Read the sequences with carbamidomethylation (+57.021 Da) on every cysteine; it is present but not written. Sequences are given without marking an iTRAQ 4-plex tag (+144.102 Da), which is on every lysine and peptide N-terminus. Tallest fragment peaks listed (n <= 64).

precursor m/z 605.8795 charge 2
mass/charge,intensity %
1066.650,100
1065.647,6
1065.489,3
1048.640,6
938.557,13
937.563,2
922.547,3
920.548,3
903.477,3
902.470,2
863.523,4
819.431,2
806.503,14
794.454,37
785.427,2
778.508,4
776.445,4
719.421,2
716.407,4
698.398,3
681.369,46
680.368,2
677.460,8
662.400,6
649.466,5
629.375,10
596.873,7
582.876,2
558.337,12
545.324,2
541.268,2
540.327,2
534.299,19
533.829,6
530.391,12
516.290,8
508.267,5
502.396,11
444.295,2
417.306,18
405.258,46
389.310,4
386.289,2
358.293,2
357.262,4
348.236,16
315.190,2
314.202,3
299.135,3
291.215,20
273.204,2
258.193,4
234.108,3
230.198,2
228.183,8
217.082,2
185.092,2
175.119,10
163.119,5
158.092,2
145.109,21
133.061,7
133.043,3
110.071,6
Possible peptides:
1) KIFEGGK (50%)
2) KLFEGGK (50%)
Leucine and isoleucine cannot be told apart here.
Peak labels (best match):
145.109	whole tag
273.204	y1-H2O
291.215	y1
348.236	y2
389.310	a1
405.258	y3
417.306	b1
502.396	a2
516.290	y4-H2O
530.391	b2
534.299	y4
596.873	precursor-H2O++
649.466	a3
677.460	b3
681.369	y5
776.445	y6-H2O
778.508	a4
794.454	y6
806.503	b4
863.523	b5
920.548	b6

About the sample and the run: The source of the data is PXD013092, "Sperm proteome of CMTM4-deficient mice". Sample source (organism): Mus musculus. The sample: material: sperm; itraq mix: Cmtm4 knockout and wild type. Enzyme: trypsin. These spectra were measured on Q Exactive.